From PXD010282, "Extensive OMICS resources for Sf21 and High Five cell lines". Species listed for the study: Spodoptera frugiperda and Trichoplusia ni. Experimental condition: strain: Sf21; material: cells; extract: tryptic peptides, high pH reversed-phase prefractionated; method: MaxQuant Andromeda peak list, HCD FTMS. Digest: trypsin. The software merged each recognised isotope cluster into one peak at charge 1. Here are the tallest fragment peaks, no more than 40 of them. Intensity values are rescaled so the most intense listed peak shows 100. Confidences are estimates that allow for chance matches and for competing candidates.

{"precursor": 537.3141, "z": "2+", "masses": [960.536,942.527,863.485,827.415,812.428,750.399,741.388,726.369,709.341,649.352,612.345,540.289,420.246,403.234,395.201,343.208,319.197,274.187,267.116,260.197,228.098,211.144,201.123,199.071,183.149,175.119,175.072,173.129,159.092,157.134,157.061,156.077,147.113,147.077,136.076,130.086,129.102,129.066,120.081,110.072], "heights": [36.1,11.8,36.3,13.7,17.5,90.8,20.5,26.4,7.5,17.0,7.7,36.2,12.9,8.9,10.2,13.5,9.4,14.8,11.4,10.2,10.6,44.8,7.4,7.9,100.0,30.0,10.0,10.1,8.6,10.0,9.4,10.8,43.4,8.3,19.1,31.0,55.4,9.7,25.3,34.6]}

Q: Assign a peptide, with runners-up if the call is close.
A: LPITTQTTAK, secure

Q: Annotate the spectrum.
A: y1-H2O 129.102, y1-NH3 130.086, y1 147.113, a2 183.149, y2-NH3 201.123, b2 211.144, y3 319.197, y4 420.246, y6 649.352, y7 750.399, y8 863.485, y9-H2O 942.527, y9 960.536

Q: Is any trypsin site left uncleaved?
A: Missed sites: 0.

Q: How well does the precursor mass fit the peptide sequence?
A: The error is +0.8 ppm, given a calculated m/z of 537.3137.

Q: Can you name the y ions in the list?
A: y1, y3, y4, y6, y7, y8 and y9.

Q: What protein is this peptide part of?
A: Protoheme IX farnesyltransferase, mitochondrial (LOC118267074, A0A9R0E5F9, Spodoptera frugiperda), residues 43 to 52.